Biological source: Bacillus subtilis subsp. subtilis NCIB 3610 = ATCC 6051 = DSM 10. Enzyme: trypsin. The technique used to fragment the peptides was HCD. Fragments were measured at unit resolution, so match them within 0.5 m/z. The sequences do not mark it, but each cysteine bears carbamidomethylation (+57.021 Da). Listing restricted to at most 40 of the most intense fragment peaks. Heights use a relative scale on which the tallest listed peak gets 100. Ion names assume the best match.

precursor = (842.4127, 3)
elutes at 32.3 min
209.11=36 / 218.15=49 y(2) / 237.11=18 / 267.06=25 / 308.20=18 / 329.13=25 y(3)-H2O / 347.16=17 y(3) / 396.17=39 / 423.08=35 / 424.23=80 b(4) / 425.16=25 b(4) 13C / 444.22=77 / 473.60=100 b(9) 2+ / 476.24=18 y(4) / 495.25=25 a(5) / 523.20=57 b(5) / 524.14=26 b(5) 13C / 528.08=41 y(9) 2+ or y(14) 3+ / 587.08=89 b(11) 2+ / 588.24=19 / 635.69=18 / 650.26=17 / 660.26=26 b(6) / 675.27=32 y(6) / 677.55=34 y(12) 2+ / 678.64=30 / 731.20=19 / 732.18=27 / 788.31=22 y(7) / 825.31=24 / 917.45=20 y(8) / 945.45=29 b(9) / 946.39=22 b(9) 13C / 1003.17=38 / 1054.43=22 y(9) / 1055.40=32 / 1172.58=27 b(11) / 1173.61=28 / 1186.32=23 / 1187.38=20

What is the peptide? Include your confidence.
TNAHVHAVDINPAMHEIAQEEAK (prob. 99%)

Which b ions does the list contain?
b4, b5, b6, b9 and b11.